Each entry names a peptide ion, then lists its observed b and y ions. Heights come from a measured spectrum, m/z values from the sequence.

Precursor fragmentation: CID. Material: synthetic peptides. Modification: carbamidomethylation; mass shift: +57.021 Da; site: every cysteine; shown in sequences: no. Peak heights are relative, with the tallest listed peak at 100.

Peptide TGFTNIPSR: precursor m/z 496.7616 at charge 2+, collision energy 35
• 359.20 → 100 "y3",
• 687.38 → 47 "y6",
• 634.32 → 37 "b6",
• 417.73 → 31 "y7^2",
• 586.33 → 26 "y5",
• 472.29 → 19 "y4",
• 306.14 → 11 "b3",
• 407.19 → 9 "b4",
• 834.45 → 8 "y7",
• 521.24 → 5 "b5",
• 262.15 → 3 "y2",
• 159.08 → 2 "b2",
• 891.47 → 2 "y8",
• 175.12 → 2 "y1",
• 731.37 → 1 "b7",
• 446.24 → 1 "y8^2",
• 344.19 → 1 "y6^2",
• 818.40 → 1 "b8",
• 293.67 → 1 "y5^2"

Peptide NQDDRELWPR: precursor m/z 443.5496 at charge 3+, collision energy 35
• 543.77 → 100 "y8^2",
• 458.25 → 33 "y3",
• 272.17 → 28 "y2",
• 607.80 → 21 "y9^2",
• 486.26 → 20 "y7^2",
• 243.11 → 15 "b2",
• 428.74 → 5 "y6^2",
• 436.20 → 5 "b7^2",
• 529.24 → 5 "b8^2",
• 358.14 → 4 "b3",
• 571.34 → 3 "y4",
• 229.63 → 3 "y3^2",
• 379.66 → 3 "b6^2",
• 286.17 → 2 "y4^2",
• 175.12 → 2 "y1",
• 758.31 → 2 "b6",
• 473.16 → 2 "b4",
• 700.38 → 1 "y5",
• 871.39 → 1 "b7",
• 315.14 → 1 "b5^2",
• 136.59 → 1 "y2^2",
• 629.26 → 1 "b5",
• 577.76 → 1 "b9^2",
• 1057.47 → 1 "b8",
• 856.48 → 1 "y6"

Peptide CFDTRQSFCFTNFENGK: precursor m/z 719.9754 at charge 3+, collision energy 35
• 708.33 → 100 "y6",
• 925.91 → 84 "y15^2",
• 809.38 → 46 "y7",
• 956.45 → 42 "y8",
• 1116.48 → 26 "y9",
• 868.40 → 25 "y14^2",
• 675.27 → 20 "b10^2",
• 675.79 → 20 "y11^2",
• 601.74 → 20 "b9^2",
• 594.29 → 19 "y5",
• 1042.44 → 19 "b8",
• 558.74 → 15 "y9^2",
• 856.35 → 14 "b13^2",
• 895.37 → 13 "b7",
• 521.72 → 11 "b8^2",
• 448.19 → 10 "b7^2",
• 447.22 → 9 "y4",
• 308.11 → 9 "b2",
• 318.18 → 7 "y3",
• 423.13 → 7 "b3",
• 680.28 → 6 "b5",
• 808.34 → 6 "b6",
• 920.87 → 6 "b14^2",
• 782.82 → 6 "b12^2",
• 1202.47 → 5 "b9",
• 999.44 → 5 "y16^2",
• 478.73 → 5 "y8^2",
• 632.28 → 5 "y10^2",
• 405.19 → 4 "y7^2",
• 1263.55 → 3 "y10",
• 977.90 → 3 "b15^2",
• 1350.58 → 3 "y11",
• 404.67 → 2 "b6^2",
• 524.18 → 2 "b4",
• 1349.54 → 1 "b10",
• 739.82 → 1 "y12^2",
• 340.64 → 1 "b5^2",
• 1478.64 → 1 "y12",
• 204.13 → 1 "y2",
• 354.67 → 1 "y6^2",
• 1450.59 → 1 "b11",
• 297.65 → 1 "y5^2",
• 1564.63 → 1 "b12",
• 224.11 → 1 "y4^2"

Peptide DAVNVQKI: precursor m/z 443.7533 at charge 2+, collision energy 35
• 601.37 → 100 "y5",
• 260.20 → 58 "y2",
• 755.40 → 55 "b7",
• 627.31 → 53 "b6",
• 378.21 → 51 "b7^2",
• 700.44 → 49 "y6",
• 499.25 → 39 "b5",
• 187.07 → 37 "b2",
• 350.72 → 36 "y6^2",
• 286.14 → 34 "b3",
• 388.26 → 33 "y3",
• 487.32 → 22 "y4",
• 400.18 → 21 "b4",
• 132.10 → 9 "y1",
• 386.24 → 6 "y7^2",
• 301.19 → 1 "y5^2",
• 244.17 → 1 "y4^2",
• 771.47 → 1 "y7"

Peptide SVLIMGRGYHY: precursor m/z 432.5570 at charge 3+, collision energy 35
• 555.28 → 100 "y9^2",
• 498.74 → 17 "y8^2",
• 187.11 → 15 "b2",
• 442.20 → 4 "y7^2",
• 300.19 → 3 "b3",
• 182.08 → 3 "y1",
• 557.79 → 2 "b10^2",
• 376.68 → 2 "y6^2",
• 413.28 → 2 "b4",
• 160.07 → 1 "y2^2",
• 319.14 → 1 "y2",
• 544.32 → 1 "b5",
• 604.82 → 1 "y10^2",
• 539.22 → 1 "y4",
• 348.17 → 1 "y5^2",
• 695.33 → 1 "y5",
• 379.22 → 1 "b7^2",
• 482.20 → 1 "y3",
• 270.12 → 1 "y4^2",
• 752.35 → 1 "y6",
• 883.39 → 1 "y7",
• 601.34 → 1 "b6",
• 757.44 → 1 "b7",
• 996.47 → 1 "y8"

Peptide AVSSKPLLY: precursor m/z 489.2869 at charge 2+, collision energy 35
• 807.46 → 100 "y7",
• 796.49 → 48 "b8",
• 182.08 → 22 "y1",
• 171.11 → 19 "b2",
• 505.30 → 9 "y4",
• 720.43 → 7 "y6",
• 404.23 → 6 "y7^2",
• 683.41 → 6 "b7",
• 473.27 → 5 "b5",
• 398.75 → 5 "b8^2",
• 295.17 → 4 "y2",
• 633.40 → 4 "y5",
• 258.14 → 3 "b3",
• 453.77 → 2 "y8^2",
• 345.18 → 1 "b4",
• 408.25 → 1 "y3",
• 342.21 → 1 "b7^2",
• 570.32 → 1 "b6",
• 237.14 → 1 "b5^2",
• 906.53 → 1 "y8",
• 317.20 → 1 "y5^2",
• 360.72 → 1 "y6^2"

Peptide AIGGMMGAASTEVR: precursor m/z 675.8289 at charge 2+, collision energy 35
• 790.41 → 100 "y8",
• 921.45 → 57 "y9",
• 591.31 → 42 "y5",
• 662.35 → 38 "y6",
• 561.25 → 28 "b6",
• 583.77 → 24 "y12^2",
• 760.35 → 21 "b9",
• 733.38 → 20 "y7",
• 1166.53 → 20 "y12",
• 504.28 → 17 "y4",
• 430.21 → 13 "b5",
• 689.31 → 10 "b8",
• 618.27 → 9 "b7",
• 403.23 → 9 "y3",
• 274.19 → 9 "y2",
• 847.38 → 8 "b10",
• 1052.49 → 8 "y10",
• 640.31 → 7 "y13^2",
• 1176.54 → 7 "b13",
• 555.26 → 6 "y11^2",
• 1109.51 → 5 "y11",
• 1077.47 → 4 "b12",
• 461.23 → 4 "y9^2",
• 948.43 → 3 "b11",
• 526.75 → 3 "y10^2",
• 299.17 → 1 "b4",
• 242.15 → 1 "b3",
• 367.20 → 1 "y7^2"

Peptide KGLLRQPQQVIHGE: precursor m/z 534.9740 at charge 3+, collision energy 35
• 737.91 → 100 "y13^2",
• 631.39 → 30 "b11^2",
• 461.29 → 22 "b8^2",
• 699.92 → 21 "b12^2",
• 342.14 → 17 "y3",
• 709.40 → 11 "y12^2",
• 574.85 → 11 "b10^2",
• 652.86 → 11 "y11^2",
• 596.32 → 10 "y10^2",
• 728.43 → 8 "b13^2",
• 455.22 → 6 "y4",
• 205.08 → 5 "y2",
• 454.24 → 4 "y8^2",
• 525.31 → 4 "b9^2",
• 682.35 → 3 "y6",
• 554.29 → 3 "y5",
• 907.46 → 3 "y8",
• 568.39 → 3 "b5",
• 921.56 → 2 "b8",
• 397.26 → 2 "b7^2",
• 793.50 → 2 "b7",
• 696.45 → 2 "b6",
• 412.29 → 1 "b4",
• 348.73 → 1 "b6^2",
• 518.26 → 1 "y9^2",
• 299.21 → 1 "b3",
• 810.41 → 1 "y7",
• 405.71 → 1 "y7^2",
• 284.70 → 1 "b5^2",
• 186.12 → 1 "b2",
• 1261.77 → 1 "b11",
• 1035.52 → 1 "y9",
• 228.12 → 1 "y4^2",
• 341.68 → 1 "y6^2",
• 277.65 → 1 "y5^2",
• 1148.69 → 1 "b10",
• 1049.62 → 1 "b9",
• 1191.62 → 1 "y10",
• 1304.71 → 1 "y11",
• 150.11 → 1 "b3^2"

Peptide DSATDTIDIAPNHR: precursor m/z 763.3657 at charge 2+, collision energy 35
• 523.27 → 100 "y4",
• 594.31 → 99 "y5",
• 822.42 → 69 "y7",
• 707.39 → 52 "y6",
• 705.85 → 35 "y13^2",
• 935.51 → 22 "y8",
• 1036.55 → 21 "y9",
• 819.34 → 18 "b8",
• 932.42 → 16 "b9",
• 1003.46 → 16 "b10",
• 626.82 → 13 "y11^2",
• 704.31 → 13 "b7",
• 591.23 → 10 "b6",
• 1151.58 → 9 "y10",
• 662.34 → 9 "y12^2",
• 576.29 → 6 "y10^2",
• 518.78 → 5 "y9^2",
• 1351.61 → 4 "b13",
• 490.18 → 4 "b5",
• 375.15 → 4 "b4",
• 1252.63 → 3 "y11",
• 312.18 → 3 "y2",
• 426.22 → 2 "y3",
• 676.31 → 1 "b13^2",
• 274.10 → 1 "b3",
• 411.71 → 1 "y7^2",
• 468.26 → 1 "y8^2",
• 1323.67 → 1 "y12",
• 1100.51 → 1 "b11",
• 1214.55 → 1 "b12"

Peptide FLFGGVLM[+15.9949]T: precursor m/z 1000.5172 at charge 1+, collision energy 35
• 881.46 → 100 "b8",
• 734.42 → 75 "b7",
• 621.34 → 72 "b6",
• 740.36 → 53 "y7",
• 593.30 → 53 "y6",
• 853.45 → 25 "y8",
• 380.18 → 12 "y3",
• 522.27 → 5 "b5",
• 536.27 → 4 "y5",
• 408.23 → 4 "b3",
• 479.25 → 3 "y4",
• 465.25 → 1 "b4"

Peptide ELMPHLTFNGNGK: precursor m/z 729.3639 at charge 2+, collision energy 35
• 542.78 → 100 "y10^2",
• 1084.55 → 40 "y10",
• 608.29 → 35 "b5",
• 608.30 → 35 "y11^2",
• 636.31 → 26 "y6",
• 494.25 → 25 "y9^2",
• 737.36 → 19 "y7",
• 664.84 → 18 "y12^2",
• 987.50 → 18 "y9",
• 850.44 → 16 "y8",
• 1311.61 → 16 "b12",
• 656.31 → 13 "b12^2",
• 485.25 → 10 "b8^2",
• 375.20 → 9 "y4",
• 1215.59 → 9 "y11",
• 243.13 → 8 "b2",
• 822.42 → 7 "b7",
• 489.24 → 7 "y5",
• 969.49 → 7 "b8",
• 374.17 → 5 "b3",
• 471.23 → 4 "b4",
• 1083.53 → 4 "b9",
• 369.18 → 4 "y7^2",
• 1254.59 → 3 "b11",
• 1328.68 → 3 "y12",
• 1140.55 → 3 "b10",
• 318.18 → 2 "y3",
• 361.19 → 2 "b6^2",
• 204.13 → 1 "y2"

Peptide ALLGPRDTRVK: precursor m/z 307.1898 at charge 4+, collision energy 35
• 347.88 → 100 "y9^3",
• 252.17 → 37 "y4^2",
• 385.57 → 12 "y10^3",
• 185.13 → 10 "b2",
• 298.21 → 5 "b3",
• 362.21 → 5 "b7^2",
• 540.32 → 2 "b10^2",
• 464.77 → 2 "y8^2",
• 436.26 → 1 "y7^2",
• 147.11 → 1 "y1",
• 355.23 → 1 "b4",
• 402.28 → 1 "y3",
• 291.18 → 1 "y7^3",
• 360.55 → 1 "b10^3",
• 258.82 → 1 "y6^3",
• 206.79 → 1 "y5^3",
• 503.33 → 1 "y4",
• 452.29 → 1 "b5",
• 246.18 → 1 "y2",
• 412.73 → 1 "b8^2",
• 201.64 → 1 "y3^2",
• 490.79 → 1 "b9^2",
• 577.85 → 1 "y10^2"

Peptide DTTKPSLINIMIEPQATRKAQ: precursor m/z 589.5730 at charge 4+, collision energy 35
• 637.36 → 100 "y17^3",
• 636.84 → 96 "y11^2",
• 571.32 → 80 "y10^2",
• 750.40 → 43 "y13^2",
• 693.38 → 36 "y12^2",
• 514.78 → 27 "y9^2",
• 500.60 → 25 "y13^3",
• 542.31 → 25 "b10^2",
• 543.28 → 23 "b5",
• 970.52 → 19 "b9",
• 856.48 → 15 "b8",
• 743.39 → 14 "b7",
• 713.74 → 13 "y19^3",
• 485.76 → 12 "b9^2",
• 446.22 → 11 "b4",
• 607.83 → 10 "b11^2",
• 575.99 → 9 "y15^3",
• 450.26 → 8 "y8^2",
• 538.30 → 8 "y14^3",
• 462.59 → 8 "y12^3",
• 664.37 → 5 "b12^2",
• 428.74 → 5 "b8^2",
• 424.90 → 5 "y11^3",
• 728.89 → 5 "b13^2",
• 1083.60 → 4 "b10",
• 737.07 → 4 "b20^3",
• 680.05 → 3 "y18^3",
• 217.08 → 2 "b2",
• 502.31 → 2 "y4",
• 747.42 → 2 "y20^3",
• 777.42 → 2 "b14^2",
• 955.53 → 2 "y17^2",
• 806.95 → 1 "y14^2",
• 670.69 → 1 "b18^3",
• 630.31 → 1 "b6",
• 802.45 → 1 "y7",
• 300.51 → 1 "y8^3",
• 674.39 → 1 "y6",
• 372.20 → 1 "b7^2",
• 381.22 → 1 "y10^3",
• 603.36 → 1 "y5",
• 1069.59 → 1 "b19^2",
• 318.13 → 1 "b3",
• 401.73 → 1 "y7^2",
• 899.51 → 1 "y8",
• 346.21 → 1 "y3",
• 1005.54 → 1 "b18^2",
• 927.49 → 1 "b17^2",
• 1070.10 → 1 "y19^2",
• 841.45 → 1 "b15^2",
• 1214.64 → 1 "b11",
• 302.18 → 1 "y5^2",
• 268.16 → 1 "y7^3",
• 272.14 → 1 "b5^2",
• 218.11 → 1 "y2",
• 863.49 → 1 "y15^2",
• 907.00 → 1 "y16^2",
• 1028.55 → 1 "y9",
• 1141.63 → 1 "y10",
• 1120.63 → 1 "y20^2",
• 1019.58 → 1 "y18^2",
• 1272.67 → 1 "y11",
• 1385.76 → 1 "y12",
• 1327.73 → 1 "b12",
• 168.11 → 1 "y4^3"

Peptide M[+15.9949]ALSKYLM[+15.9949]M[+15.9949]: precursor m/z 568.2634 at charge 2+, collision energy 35
• 804.36 → 100 "y6",
• 970.47 → 58 "b8",
• 332.16 → 43 "b3",
• 917.45 → 42 "y7",
• 823.44 → 30 "b7",
• 219.08 → 28 "b2",
• 313.09 → 27 "y2",
• 485.74 → 27 "b8^2",
• 717.33 → 18 "y5",
• 166.05 → 13 "y1",
• 419.20 → 12 "b4",
• 589.24 → 11 "y4",
• 547.29 → 9 "b5",
• 710.35 → 8 "b6",
• 426.17 → 7 "y3",
• 988.48 → 6 "y8",
• 494.75 → 5 "y8^2",
• 459.23 → 4 "y7^2",
• 359.17 → 1 "y5^2",
• 412.22 → 1 "b7^2"